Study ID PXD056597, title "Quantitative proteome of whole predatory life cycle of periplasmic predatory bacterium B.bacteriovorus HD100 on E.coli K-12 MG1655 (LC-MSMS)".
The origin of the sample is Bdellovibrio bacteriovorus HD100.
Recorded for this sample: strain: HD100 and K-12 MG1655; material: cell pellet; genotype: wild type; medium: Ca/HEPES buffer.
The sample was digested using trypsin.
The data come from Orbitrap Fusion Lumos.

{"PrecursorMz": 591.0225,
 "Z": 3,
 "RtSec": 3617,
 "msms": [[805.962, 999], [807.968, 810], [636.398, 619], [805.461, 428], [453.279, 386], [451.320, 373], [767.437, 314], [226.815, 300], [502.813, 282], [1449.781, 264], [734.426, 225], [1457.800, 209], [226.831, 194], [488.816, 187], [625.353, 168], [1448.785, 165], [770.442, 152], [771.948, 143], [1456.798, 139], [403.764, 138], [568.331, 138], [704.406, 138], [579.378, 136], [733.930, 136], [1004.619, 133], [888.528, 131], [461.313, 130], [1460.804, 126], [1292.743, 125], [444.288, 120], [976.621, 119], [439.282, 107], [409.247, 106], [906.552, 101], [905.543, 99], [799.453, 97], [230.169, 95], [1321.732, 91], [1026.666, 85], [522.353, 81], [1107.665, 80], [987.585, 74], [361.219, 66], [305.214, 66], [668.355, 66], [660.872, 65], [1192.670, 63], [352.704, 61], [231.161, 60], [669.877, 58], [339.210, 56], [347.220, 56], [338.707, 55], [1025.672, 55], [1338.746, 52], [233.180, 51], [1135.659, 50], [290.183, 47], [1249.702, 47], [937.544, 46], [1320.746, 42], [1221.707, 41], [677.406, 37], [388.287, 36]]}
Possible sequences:
1. (tmtpro)-RPYIAVMGGAK(tmtpro) (very strong)
Mods: a TMTpro tag on the N-terminus and a TMTpro tag on K11
Formula: C68[13C]14H137N17[15N]4O19S
Calculated mass: 1770.0471 Da
Error: -0.8 ppm
Cleavages seen: 9 of 10
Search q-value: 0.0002
Species: Bdellovibrio bacteriovorus
What each peak is: 231.161 (b1++); 305.214 (tag ion); 352.704 (b3-NH3++); 361.219 (b3++); 409.247 (b4-NH3++); 451.320 (y1); 453.279 (b5++); 461.313 (b1); 502.813 (b6++); 522.353 (y2); 568.331 (b7++); 579.378 (y3); 625.353 (b9++); 636.398 (y4); 660.872 (b10++); 704.406 (b3-NH3); 767.437 (y5); 888.528 (b5-NH3); 905.543 (b5); 906.552 (b5 isotope); 937.544 (y7); 976.621 (a6); 987.585 (b6-NH3); 1004.619 (b6); 1107.665 (a7); 1135.659 (b7); 1192.670 (b8); 1221.707 (a9); 1249.702 (b9); 1292.743 (a10); 1320.746 (b10)